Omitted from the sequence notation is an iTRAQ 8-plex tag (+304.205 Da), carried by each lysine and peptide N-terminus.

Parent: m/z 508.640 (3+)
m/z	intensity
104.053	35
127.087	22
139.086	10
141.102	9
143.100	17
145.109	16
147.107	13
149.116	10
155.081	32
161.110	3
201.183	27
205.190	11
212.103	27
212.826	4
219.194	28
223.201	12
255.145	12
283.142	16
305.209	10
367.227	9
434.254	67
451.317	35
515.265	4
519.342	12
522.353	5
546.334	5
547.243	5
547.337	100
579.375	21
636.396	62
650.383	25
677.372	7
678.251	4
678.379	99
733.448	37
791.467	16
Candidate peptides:
1. ELMIPGGAK (prob. 99%)
Chemical formula: C54[13C]14H118N16[15N]2O18S
Bond coverage: 8 of 8
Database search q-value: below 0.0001
Measured neutral mass: 1522.898 Da
Peak annotations:
* 104.053 = immonium M
* 127.087 = int. PG-CO
* 155.081 = int. PG
* 212.103 = int. PGG
* 283.142 = int. PGGA
* 305.209 = tag ion
* 367.227 = y5++
* 434.254 = b1
* 451.317 = y1
* 519.342 = a2
* 522.353 = y2
* 547.337 = b2
* 579.375 = y3
* 636.396 = y4
* 650.383 = a3
* 678.379 = b3
* 733.448 = y5
* 791.467 = b4

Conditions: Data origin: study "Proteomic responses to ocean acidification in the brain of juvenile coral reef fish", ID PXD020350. Sample source (organism): Acanthochromis polyacanthus. Protease for the digest: trypsin. These spectra were measured on Q Exactive HF.